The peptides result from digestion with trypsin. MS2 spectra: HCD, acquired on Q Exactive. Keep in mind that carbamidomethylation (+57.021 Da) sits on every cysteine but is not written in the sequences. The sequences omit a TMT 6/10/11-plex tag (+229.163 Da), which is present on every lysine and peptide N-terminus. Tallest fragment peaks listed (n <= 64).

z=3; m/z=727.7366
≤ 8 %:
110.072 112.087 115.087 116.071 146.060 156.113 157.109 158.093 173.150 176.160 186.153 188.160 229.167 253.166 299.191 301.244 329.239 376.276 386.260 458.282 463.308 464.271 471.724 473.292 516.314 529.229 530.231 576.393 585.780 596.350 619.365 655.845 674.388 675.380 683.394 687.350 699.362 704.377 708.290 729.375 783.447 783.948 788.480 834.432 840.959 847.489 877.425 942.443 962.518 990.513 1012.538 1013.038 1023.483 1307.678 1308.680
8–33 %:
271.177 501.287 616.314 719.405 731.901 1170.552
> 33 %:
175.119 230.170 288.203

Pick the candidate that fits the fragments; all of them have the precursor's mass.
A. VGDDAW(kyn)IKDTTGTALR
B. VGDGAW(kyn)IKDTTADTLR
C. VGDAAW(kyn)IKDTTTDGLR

Option A, VGDDAW(kyn)IKDTTGTALR.

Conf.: 0.90
Assigned peaks:
| m/z | ion |
|---|---|
| 175.119 | y1 +R |
| 288.203 | y2 +L |
| 719.405 | y7 |
| 834.432 | y8 +D |
| 596.350 | y9++ +K |
| 783.447 | y12++ +AW(kyn)I |
| 840.959 | y13++ +D |
| 329.239 | b1 +V |
| 386.260 | b2 +G |
| 501.287 | b3 +D |
| 616.314 | b4 +D |
| 687.350 | b5 +A |
| 877.425 | b6 +W(kyn) |
| 990.513 | b7 +I |
| 674.388 | b8++ +K |
| 731.901 | b9++ +D |
| 157.109 | y1-H2O |
| 158.093 | y1-NH3 |
| 271.177 | y2-NH3 |
| 301.244 | a1 |
| 473.292 | a3 |
| 962.518 | a7 |
| 112.087 | R-NH3 immonium |
| 230.170 | tag ion |
| 783.948 | y12++ isotope |